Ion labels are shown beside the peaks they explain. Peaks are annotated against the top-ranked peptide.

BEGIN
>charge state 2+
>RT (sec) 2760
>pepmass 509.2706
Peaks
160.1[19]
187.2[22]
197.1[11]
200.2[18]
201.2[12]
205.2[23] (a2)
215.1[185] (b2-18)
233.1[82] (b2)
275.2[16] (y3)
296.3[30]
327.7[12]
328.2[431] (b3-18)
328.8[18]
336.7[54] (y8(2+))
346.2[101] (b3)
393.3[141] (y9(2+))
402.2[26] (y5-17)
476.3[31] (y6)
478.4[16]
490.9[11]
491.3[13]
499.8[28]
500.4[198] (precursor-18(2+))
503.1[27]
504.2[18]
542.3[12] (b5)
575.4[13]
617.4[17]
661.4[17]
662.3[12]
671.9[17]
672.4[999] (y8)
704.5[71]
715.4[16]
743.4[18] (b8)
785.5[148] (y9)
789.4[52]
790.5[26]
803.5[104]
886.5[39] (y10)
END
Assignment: MTIPVGSGGAK
Est. probability: 99%
Theoretical neutral mass: 1016.5325 Da; Mass error: -5.7 ppm; Bonds covered: 5 of 10; Protein: NAD(P)-binding domain-containing protein (AB1Y20_022164, A0AB34JHZ1); Order taken from the database: P4-V5, G6-G8, G9-K11

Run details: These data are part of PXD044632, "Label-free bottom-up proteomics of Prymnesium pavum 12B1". organism=Prymnesium parvum. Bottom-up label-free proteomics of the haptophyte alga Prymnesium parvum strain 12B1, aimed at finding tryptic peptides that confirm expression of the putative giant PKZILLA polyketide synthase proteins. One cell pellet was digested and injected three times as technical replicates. Recorded for this sample: strain: 12B1; material: lyophilized cell pellet; extract: tryptic peptides (urea/SDS lysate). Cleavage enzyme: trypsin. Spectra were recorded on Orbitrap Fusion using CID fragmentation. Expect fragment mass errors of up to 0.5 m/z.